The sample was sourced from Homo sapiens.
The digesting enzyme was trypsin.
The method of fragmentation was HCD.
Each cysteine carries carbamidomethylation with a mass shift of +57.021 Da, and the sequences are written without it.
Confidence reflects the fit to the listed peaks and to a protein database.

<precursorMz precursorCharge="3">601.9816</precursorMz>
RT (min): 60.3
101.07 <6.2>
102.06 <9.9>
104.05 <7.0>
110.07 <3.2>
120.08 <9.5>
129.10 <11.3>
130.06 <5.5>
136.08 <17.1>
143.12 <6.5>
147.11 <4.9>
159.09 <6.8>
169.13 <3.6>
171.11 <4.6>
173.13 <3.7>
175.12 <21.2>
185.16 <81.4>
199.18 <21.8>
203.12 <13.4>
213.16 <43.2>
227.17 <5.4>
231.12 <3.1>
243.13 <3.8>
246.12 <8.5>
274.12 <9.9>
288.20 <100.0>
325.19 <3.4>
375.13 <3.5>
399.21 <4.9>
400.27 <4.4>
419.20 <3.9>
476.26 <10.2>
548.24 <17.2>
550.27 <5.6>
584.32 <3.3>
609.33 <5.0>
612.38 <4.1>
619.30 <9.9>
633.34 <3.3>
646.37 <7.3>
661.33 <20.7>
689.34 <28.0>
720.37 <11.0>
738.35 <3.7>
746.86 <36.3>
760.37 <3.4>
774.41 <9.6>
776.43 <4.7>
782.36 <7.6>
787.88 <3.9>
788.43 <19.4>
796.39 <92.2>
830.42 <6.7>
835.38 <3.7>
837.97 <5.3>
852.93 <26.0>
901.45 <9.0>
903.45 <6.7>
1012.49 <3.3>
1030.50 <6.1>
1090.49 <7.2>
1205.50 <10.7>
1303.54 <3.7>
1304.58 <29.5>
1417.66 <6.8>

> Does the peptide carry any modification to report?
None.

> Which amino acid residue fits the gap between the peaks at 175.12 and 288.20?
A difference of 113.08 is observed; it matches leucine or isoleucine (L/I), residue mass 113.08.

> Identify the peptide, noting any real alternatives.
1. VLVDCILRDTSEDLR: 99%

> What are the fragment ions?
102.06,imm(E)
175.12,y1
185.16,a2
199.18,internal IL-CO
213.16,b2
227.17,internal IL
288.20,y2
375.13,internal VDC
609.33,y10++
689.34,y11++
738.35,y12-NH3++
746.86,y12++
787.88,y13-NH3++
796.39,y13++
835.38,y7
852.93,y14++

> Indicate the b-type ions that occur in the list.
b2.

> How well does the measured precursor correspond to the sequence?
Expected m/z 601.9805; deviation +1.8 ppm.

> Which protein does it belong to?
Tektin-4 (TEKT4, Q8WW24), residues 268 to 282.

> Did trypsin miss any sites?
1: after R8.